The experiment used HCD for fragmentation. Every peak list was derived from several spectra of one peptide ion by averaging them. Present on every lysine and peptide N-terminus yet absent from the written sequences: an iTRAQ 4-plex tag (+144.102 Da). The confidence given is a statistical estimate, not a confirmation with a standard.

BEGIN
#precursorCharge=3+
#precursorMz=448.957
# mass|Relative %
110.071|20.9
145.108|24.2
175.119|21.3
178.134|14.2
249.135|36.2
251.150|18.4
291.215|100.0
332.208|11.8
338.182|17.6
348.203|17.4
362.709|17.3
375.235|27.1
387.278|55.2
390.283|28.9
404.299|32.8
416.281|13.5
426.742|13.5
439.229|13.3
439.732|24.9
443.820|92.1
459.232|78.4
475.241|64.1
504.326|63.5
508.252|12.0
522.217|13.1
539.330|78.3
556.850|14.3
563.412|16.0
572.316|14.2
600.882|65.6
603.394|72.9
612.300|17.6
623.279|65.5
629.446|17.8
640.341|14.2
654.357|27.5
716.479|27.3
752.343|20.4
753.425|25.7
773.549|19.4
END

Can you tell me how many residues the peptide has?
A total of 8 residues.

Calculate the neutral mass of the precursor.
1343.849 Da = 3 × (m/z − 1.00728).

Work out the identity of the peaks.
145.108 whole tag | 291.215 y1+ | 387.278 y4++ | 443.820 y5++ | 459.232 b3+ | 556.850 y7-NH3++ | 563.412 y2+ | 572.316 b4+ | 773.549 y4+

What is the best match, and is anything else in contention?
AQDLPLKK - 0.99

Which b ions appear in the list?
b3 and b4.